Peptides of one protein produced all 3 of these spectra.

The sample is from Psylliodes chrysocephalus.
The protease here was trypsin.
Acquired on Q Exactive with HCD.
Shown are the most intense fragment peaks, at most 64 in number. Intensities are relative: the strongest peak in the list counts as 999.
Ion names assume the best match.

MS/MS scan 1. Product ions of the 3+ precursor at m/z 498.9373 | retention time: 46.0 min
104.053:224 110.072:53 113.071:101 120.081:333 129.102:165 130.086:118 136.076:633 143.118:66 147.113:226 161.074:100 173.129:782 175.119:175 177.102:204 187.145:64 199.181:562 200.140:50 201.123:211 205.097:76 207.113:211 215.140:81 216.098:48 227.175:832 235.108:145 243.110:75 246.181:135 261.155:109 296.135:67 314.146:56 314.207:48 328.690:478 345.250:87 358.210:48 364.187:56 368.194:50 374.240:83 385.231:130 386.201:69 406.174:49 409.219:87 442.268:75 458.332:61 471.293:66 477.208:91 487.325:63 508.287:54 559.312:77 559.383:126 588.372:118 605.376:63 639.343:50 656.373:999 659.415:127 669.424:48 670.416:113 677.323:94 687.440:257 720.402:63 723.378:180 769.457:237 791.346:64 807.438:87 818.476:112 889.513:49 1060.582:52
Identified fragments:
104.053,imm M
129.102,y1-H2O
130.086,y1-NH3
136.076,imm Y
147.113,y1
173.129,y3²⁺
201.123,b2
243.110,internal AGN
246.181,y2
314.146,internal AGNA
314.207,internal TLV
345.250,y3
364.187,b3
406.174,internal YAGN
442.268,internal QTLV
458.332,y4
559.383,y5
669.424,y6-H2O
670.416,y6-NH3
677.323,b7
687.440,y6
791.346,b8-NH3
818.476,y7
889.513,y8
1060.582,y10
Likeliest peptide: SIYAGNAMQTLVVK (prob. 99%)
Probable second peptide in the scan: SAHLVSAGLATLLNK (3+), giving y2 261.155, b3 296.135, y3 374.240, b4 409.219, y4 487.325, b5 508.287, y5 588.372, b8 723.378

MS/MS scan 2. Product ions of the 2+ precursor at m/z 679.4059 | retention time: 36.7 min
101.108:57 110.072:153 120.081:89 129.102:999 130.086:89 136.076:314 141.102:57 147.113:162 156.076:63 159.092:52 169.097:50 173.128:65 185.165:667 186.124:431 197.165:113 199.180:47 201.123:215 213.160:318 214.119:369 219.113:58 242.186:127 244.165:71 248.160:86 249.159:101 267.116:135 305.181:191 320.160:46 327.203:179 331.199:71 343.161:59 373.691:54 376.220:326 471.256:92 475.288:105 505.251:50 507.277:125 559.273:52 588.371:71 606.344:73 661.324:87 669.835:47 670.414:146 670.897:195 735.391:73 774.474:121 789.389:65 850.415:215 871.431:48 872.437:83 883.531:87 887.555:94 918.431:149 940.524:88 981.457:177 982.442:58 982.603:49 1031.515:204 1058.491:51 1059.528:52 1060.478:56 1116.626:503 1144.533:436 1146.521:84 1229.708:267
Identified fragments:
101.108,a1
129.102,y1-H2O
130.086,y1-NH3
147.113,y1
242.186,b2
248.160,y2
305.181,y3
343.161,internal LGGD
376.220,y4
471.256,b5
475.288,y5
588.371,y6
670.414,y7-NH3
670.897,p-NH3²⁺
774.474,y8
883.531,b9
887.555,y9
982.603,b10
1116.626,y12
1229.708,y13
Likeliest peptide: KLGGDISVLVAGTK (prob. 99%)
Probable second peptide in the scan: NVIIEQSWGSPK (2+), giving b2 214.119, y2 244.165, b3 327.203, y3 331.199, y7 789.389, y8 918.431, y9 1031.515

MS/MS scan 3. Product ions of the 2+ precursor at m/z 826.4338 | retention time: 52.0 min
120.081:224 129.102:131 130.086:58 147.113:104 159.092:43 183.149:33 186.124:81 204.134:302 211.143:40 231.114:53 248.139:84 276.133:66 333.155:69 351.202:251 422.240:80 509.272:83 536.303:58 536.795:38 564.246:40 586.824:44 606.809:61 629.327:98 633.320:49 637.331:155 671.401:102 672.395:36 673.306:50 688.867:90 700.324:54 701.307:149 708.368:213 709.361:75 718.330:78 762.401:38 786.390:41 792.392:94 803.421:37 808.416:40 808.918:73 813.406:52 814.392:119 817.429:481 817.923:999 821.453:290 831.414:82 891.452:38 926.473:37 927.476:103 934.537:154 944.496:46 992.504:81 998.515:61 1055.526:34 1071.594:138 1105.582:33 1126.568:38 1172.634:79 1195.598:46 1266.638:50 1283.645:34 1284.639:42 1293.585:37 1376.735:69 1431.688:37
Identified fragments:
120.081,imm F
129.102,y1-H2O
130.086,y1-NH3
147.113,y1
186.124,y2-H2O
204.134,y2
248.139,a2
276.133,b2
333.155,b3
351.202,y3
422.240,y4
509.272,y5
536.303,y11²⁺
564.246,b5-NH3
586.824,y12²⁺
606.809,b12-H2O²⁺
637.331,y7
688.867,y14²⁺
700.324,b6-H2O
701.307,b6-NH3
708.368,y8
718.330,b6
762.401,y15²⁺
803.421,a7
813.406,b7-H2O
814.392,b7-NH3
817.429,p-H2O²⁺
817.923,p-NH3²⁺
821.453,y9
831.414,b7
927.476,b8-NH3
934.537,y10
944.496,b8
998.515,b9-NH3
1055.526,b10-NH3
1071.594,y11
1126.568,b11-NH3
1172.634,y12
1283.645,b13-H2O
1284.639,b13-NH3
1376.735,y14
Likeliest peptide: QFGFTHIIAGASAFGK (prob. 99%)

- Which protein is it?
  Electron transfer flavoprotein subunit alpha (PSYICH_LOCUS4205, A0A9P0CMN7).

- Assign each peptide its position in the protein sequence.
  KLGGDISVLVAGTK (43-56), QFGFTHIIAGASAFGK (99-114), SIYAGNAMQTLVVK (144-157).

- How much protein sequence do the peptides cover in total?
  The peptides include 44 of the 328 residues of the protein (13%).